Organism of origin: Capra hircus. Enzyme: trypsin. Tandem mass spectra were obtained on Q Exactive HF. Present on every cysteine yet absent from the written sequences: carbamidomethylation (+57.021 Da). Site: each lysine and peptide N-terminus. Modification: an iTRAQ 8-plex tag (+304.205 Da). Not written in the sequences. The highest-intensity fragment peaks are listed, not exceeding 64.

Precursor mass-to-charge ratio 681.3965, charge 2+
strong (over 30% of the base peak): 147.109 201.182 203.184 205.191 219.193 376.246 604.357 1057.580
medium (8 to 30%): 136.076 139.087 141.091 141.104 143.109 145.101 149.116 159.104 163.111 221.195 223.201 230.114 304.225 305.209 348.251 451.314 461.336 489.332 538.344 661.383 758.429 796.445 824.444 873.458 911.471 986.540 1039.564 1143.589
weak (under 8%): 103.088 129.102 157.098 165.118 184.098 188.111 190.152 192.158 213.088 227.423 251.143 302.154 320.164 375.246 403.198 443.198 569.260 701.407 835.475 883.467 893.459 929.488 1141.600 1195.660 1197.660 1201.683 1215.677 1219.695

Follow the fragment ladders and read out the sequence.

The precursor's neutral mass is 1360.778 Da, given m/z 681.3965 and charge 2+.

y series, read from the C-terminus, starting from water plus a proton (19.018):
y1 451.314: +432.296 = K(+304.21)
y2 538.344: +87.030 = S
y3 701.407: +163.063 = Y
y4 758.429: +57.022 = G
y5 873.458: +115.029 = D
y6 986.540: +113.082 = L/I
From the last y ion up to MH+: 375.25 = A with the terminal +304.21

From the N-terminus, the b series, with one proton (1.007) as its origin:
b1 376.246: +375.239 = A with the terminal +304.21
b2 489.332: +113.086 = L/I
b3 604.357: +115.025 = D
b4 661.383: +57.026 = G
b5 824.444: +163.061 = Y
b6 911.471: +87.027 = S
From the end of the b ladder to the whole peptide (MH+, less water): 432.30 = K(+304.21)

Match = ALDGYSK, mass (calc.) = 1360.781 Da. Note that the steps do not separate L from I.

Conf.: 99%
Peak identities:
136.076,Imm-Y
305.209,cleaved tag
348.251,a1
376.246,b1
451.314,y1
461.336,a2
489.332,b2
538.344,y2
604.357,b3
661.383,b4
701.407,y3
758.429,y4
796.445,a5
824.444,b5
873.458,y5
893.459,b6-H2O
911.471,b6
986.540,y6